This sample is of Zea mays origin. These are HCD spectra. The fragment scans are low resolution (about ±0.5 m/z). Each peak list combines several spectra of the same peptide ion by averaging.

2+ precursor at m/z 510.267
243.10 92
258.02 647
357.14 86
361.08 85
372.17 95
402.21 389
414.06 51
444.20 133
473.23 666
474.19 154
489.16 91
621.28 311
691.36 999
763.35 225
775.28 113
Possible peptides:
#1 GEAAAFAGAVR: 90%
Formula: C44H70N14O14; Calculated monoisotopic mass: 1018.5196 Da; Backbone bonds with an ion: 4 of 10; Residues the ladder does not order: G1-A3, A5-F6, G8-R11
Peak labels:
b3 258.02
a5 372.17
y4 402.21
y5 473.23
y5+i 474.19
y7 691.36